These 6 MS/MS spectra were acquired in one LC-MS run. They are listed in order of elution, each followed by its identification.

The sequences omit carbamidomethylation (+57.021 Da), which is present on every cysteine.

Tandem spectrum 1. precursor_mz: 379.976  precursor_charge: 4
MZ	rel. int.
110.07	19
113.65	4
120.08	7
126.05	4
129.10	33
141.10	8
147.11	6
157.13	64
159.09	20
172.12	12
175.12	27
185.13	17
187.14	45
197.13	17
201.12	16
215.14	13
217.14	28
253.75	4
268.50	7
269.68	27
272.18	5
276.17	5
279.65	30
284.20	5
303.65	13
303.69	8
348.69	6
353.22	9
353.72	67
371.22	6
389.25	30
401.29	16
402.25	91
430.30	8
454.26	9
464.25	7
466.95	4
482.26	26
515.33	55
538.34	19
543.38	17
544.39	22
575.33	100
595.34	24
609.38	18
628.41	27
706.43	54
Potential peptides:
1. ELKELTPPAHLIR | secure, 99%
Formula: C69H117N19O19 | Backbone bonds with an ion: 7 of 12 | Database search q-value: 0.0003 | Residues the ladder does not order: E1-K3, E4-T6
Annotation: [(175.12, "y1"), (401.29, "y3"), (538.34, "y4"), (269.68, "y4(2+)"), (609.38, "y5"), (706.43, "y6"), (353.72, "y6(2+)"), (402.25, "y7(2+)"), (268.50, "y7(3+)"), (371.22, "b3"), (353.22, "b3-H2O"), (482.26, "b4-H2O"), (595.34, "b5-H2O"), (348.69, "b6-H2O(2+)"), (215.14, "a2"), (110.07, "Imm-H")]

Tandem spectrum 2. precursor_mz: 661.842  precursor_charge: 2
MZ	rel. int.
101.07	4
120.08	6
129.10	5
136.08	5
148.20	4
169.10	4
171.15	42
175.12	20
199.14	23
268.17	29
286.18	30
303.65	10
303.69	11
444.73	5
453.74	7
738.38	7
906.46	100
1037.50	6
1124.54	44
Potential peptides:
1. VVSMPATTVFDR | probable, 90%
Formula: C58H95N15O18S | Backbone bonds with an ion: 5 of 11 | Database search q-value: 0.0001 | Residues the ladder does not order: P5-A6, T7-D11
Annotation: [(175.12, "y1"), (738.38, "y6"), (906.46, "y8"), (453.74, "y8(2+)"), (1037.50, "y9"), (1124.54, "y10"), (199.14, "b2"), (286.18, "b3"), (444.73, "y8-H2O(2+)"), (268.17, "b3-H2O"), (171.15, "a2"), (169.10, "int. PA"), (120.08, "Imm-F")]

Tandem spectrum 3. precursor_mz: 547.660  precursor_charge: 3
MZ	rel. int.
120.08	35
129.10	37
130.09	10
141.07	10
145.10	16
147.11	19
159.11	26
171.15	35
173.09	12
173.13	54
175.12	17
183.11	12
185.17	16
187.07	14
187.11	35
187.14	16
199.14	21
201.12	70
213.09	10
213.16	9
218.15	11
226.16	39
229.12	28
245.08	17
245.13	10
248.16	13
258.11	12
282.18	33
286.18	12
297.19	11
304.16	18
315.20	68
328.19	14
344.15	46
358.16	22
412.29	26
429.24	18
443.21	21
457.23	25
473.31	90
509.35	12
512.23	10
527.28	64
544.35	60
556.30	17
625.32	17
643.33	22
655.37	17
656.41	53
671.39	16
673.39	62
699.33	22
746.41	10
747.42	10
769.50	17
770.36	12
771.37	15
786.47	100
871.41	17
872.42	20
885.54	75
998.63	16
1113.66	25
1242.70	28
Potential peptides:
1. LSVVEDIVLEAPKTK | probable, 90%
Formula: C74H129N17O24 | Backbone bonds with an ion: 12 of 14 | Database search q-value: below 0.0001 | Source protein: Large ribosomal subunit protein uL4 (rplD, A0A103QPZ1) | Residues the ladder does not order: L1-S2, P12-K13
Annotation: [(147.11, "y1"), (248.16, "y2"), (473.31, "y4"), (544.35, "y5"), (673.39, "y6"), (786.47, "y7"), (885.54, "y8"), (998.63, "y9"), (1113.66, "y10"), (1242.70, "y11"), (671.39, "y12(2+)"), (201.12, "b2"), (643.33, "b6"), (129.10, "y1-H2O"), (130.09, "y1-NH3"), (655.37, "y6-H2O"), (183.11, "b2-H2O"), (282.18, "b3-H2O"), (625.32, "b6-H2O"), (173.13, "a2"), (159.11, "int. SV-CO"), (171.15, "int. VV-CO"), (185.17, "int. IV-CO"), (187.11, "int. SV"), (199.14, "int. VV"), (213.16, "int. IV"), (226.16, "int. PK"), (229.12, "int. VE"), (245.08, "int. ED"), (286.18, "int. SVV"), (297.19, "int. APK"), (328.19, "int. VVE"), (344.15, "int. VED"), (358.16, "int. EDI"), (443.21, "int. VVED"), (457.23, "int. VEDI")]
Likely also present: KGLIPFITAGDPDPAK (3+, m/z 547.31): y2 218.15, y3 315.20, b4 412.29, b5 509.35, y5 527.28, b6 656.41, y7 699.33, b7 769.50

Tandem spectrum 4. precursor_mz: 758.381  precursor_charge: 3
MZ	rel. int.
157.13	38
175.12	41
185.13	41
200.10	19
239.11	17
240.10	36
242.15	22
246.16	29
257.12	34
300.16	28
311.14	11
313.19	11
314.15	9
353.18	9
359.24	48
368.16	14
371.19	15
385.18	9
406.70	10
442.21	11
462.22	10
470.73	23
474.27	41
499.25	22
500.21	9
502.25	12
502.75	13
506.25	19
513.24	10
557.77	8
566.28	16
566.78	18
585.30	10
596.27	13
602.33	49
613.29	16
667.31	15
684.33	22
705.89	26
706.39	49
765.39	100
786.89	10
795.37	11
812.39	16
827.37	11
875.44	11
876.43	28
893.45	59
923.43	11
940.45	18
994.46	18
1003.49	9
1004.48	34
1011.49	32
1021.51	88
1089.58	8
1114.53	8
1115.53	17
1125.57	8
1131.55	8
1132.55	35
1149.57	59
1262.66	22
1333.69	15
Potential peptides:
1. LADAQNAQQALQQQYQDLAR | secure, 99%
Formula: C95H153N31O34 | Backbone bonds with an ion: 18 of 19 | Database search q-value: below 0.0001 | Residues the ladder does not order: L1-A2
Annotation: [(175.12, "y1"), (246.16, "y2"), (359.24, "y3"), (474.27, "y4"), (602.33, "y5"), (765.39, "y6"), (893.45, "y7"), (1021.51, "y8"), (1149.57, "y9"), (1262.66, "y10"), (1333.69, "y11"), (185.13, "b2"), (300.16, "b3"), (371.19, "b4"), (499.25, "b5"), (613.29, "b6"), (684.33, "b7"), (812.39, "b8"), (940.45, "b9"), (1011.49, "b10"), (585.30, "y5-NH3"), (875.44, "y7-H2O"), (876.43, "y7-NH3"), (1003.49, "y8-H2O"), (1004.48, "y8-NH3"), (502.25, "y8-H2O(2+)"), (1131.55, "y9-H2O"), (1132.55, "y9-NH3"), (566.28, "y9-H2O(2+)"), (786.89, "y13-NH3(2+)"), (353.18, "b4-H2O"), (596.27, "b6-NH3"), (667.31, "b7-NH3"), (795.37, "b8-NH3"), (923.43, "b9-NH3"), (994.46, "b10-NH3"), (157.13, "a2"), (200.10, "int. AQ"), (242.15, "int. LQ"), (257.12, "int. QQ"), (313.19, "int. QAL"), (314.15, "int. AQN"), (385.18, "int. QQQ"), (442.21, "int. QNAQ"), (502.75, "y8-H2O(2+)+i"), (566.78, "y9-H2O(2+)+i")]

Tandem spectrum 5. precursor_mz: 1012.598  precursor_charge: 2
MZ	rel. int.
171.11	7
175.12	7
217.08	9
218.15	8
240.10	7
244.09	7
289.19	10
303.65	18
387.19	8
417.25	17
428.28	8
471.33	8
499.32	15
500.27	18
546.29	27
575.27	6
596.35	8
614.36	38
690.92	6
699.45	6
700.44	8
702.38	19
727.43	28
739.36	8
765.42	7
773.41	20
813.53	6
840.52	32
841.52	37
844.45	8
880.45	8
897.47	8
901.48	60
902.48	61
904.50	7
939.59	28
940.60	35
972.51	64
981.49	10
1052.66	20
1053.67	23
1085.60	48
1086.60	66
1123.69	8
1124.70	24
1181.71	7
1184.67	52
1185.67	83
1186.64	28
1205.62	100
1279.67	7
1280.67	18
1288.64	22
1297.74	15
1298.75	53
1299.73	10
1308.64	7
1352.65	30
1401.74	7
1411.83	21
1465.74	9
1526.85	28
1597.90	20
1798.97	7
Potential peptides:
1. KVSLADLIVLAGAAGVEQAAK | secure, 99%
Formula: C90H158N24O28 | Backbone bonds with an ion: 15 of 20 | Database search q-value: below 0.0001 | Source protein: Catalase-peroxidase (katG, A0A1B4PP55) | Residues the ladder does not order: K1-L4, G15-V16, A20-K21
Annotation: [(218.15, "y2"), (289.19, "y3"), (417.25, "y4"), (546.29, "y5"), (702.38, "y7"), (773.41, "y8"), (844.45, "y9"), (901.48, "y10"), (972.51, "y11"), (1085.60, "y12"), (1184.67, "y13"), (1297.74, "y14"), (428.28, "b4"), (499.32, "b5"), (614.36, "b6"), (727.43, "b7"), (840.52, "b8"), (939.59, "b9"), (1052.66, "b10"), (1123.69, "b11"), (596.35, "b6-H2O"), (471.33, "a5"), (387.19, "int. SLAD"), (902.48, "y10+i"), (1053.67, "b10+i")]

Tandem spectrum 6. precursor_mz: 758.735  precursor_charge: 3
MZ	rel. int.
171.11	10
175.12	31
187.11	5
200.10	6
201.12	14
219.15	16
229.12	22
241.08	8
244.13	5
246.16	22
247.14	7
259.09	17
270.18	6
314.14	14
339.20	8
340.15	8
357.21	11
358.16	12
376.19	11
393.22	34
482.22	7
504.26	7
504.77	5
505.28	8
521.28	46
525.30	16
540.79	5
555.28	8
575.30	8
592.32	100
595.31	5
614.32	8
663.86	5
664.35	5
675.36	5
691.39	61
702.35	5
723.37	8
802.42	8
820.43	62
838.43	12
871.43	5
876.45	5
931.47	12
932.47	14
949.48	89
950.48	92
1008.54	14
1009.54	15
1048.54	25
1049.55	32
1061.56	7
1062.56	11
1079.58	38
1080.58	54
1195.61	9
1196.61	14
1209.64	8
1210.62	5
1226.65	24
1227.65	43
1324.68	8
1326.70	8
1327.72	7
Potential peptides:
1. LGVSPAPTDLGAFVEEVAQFAR | secure, 99%
Formula: C103H160N26O32 | Backbone bonds with an ion: 16 of 21 | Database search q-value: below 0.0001 | Residues the ladder does not order: L1-G2, P5-A6, P7-D9, L10-G11
Annotation: [(175.12, "y1"), (246.16, "y2"), (393.22, "y3"), (521.28, "y4"), (592.32, "y5"), (691.39, "y6"), (820.43, "y7"), (949.48, "y8"), (1048.54, "y9"), (1195.61, "y10"), (171.11, "b2"), (270.18, "b3"), (357.21, "b4"), (525.30, "b6"), (838.43, "b9"), (1008.54, "b11"), (1079.58, "b12"), (1226.65, "b13"), (504.26, "y4-NH3"), (575.30, "y5-NH3"), (802.42, "y7-H2O"), (931.47, "y8-H2O"), (950.48, "y18-H2O(2+)"), (339.20, "b4-H2O"), (1061.56, "b12-H2O"), (187.11, "int. VS"), (200.10, "int. AQ"), (201.12, "int. DL-CO"), (229.12, "int. DL"), (241.08, "int. EE-H2O"), (244.13, "int. GVS"), (259.09, "int. EE"), (314.14, "int. PTD"), (340.15, "int. VEE-H2O"), (358.16, "int. VEE"), (482.22, "int. PAPTD"), (555.28, "int. PTDLGA"), (595.31, "int. PAPTDL"), (1009.54, "b11+i"), (1049.55, "y9+i")]

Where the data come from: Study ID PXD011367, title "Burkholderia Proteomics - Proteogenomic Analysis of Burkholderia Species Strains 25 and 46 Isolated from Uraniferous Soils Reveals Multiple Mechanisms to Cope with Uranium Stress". The biological material was derived from Burkholderia sp. H5.7(2011). Protein cleavage by trypsin. Instrument used: Q Exactive.